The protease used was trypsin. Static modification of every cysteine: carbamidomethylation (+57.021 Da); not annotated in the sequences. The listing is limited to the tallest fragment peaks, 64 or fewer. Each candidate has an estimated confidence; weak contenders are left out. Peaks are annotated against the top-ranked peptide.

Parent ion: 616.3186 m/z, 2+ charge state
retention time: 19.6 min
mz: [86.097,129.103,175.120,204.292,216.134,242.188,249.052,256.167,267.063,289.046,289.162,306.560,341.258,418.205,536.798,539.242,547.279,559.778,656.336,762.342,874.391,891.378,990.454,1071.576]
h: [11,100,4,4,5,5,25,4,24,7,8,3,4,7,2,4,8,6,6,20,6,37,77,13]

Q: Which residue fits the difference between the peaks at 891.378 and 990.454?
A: Difference 99.076, in line with valine (V) (residue mass 99.068).

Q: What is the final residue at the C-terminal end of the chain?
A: R (arginine).

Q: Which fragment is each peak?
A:
175.120: y1 +R
289.162: y2 +N
418.205: y3 +E
762.342: y6 +NTE
891.378: y7 +E
990.454: y8 +V
559.778: y9^2 +K
242.188: b2 +IK
341.258: b3 +V
86.097: imm(L/I)

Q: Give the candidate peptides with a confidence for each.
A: {"IKVENTEENR": "99%"}

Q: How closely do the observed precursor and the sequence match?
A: Calculated m/z 616.3175 implies an error of +1.8 ppm.

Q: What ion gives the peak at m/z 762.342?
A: You are looking at y6 at m/z 762.342, which corresponds to the last 6 residues (NTEENR), charge 1+.

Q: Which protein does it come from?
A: Fructose-bisphosphate aldolase B (Aldob, P00884), residues 47 to 56.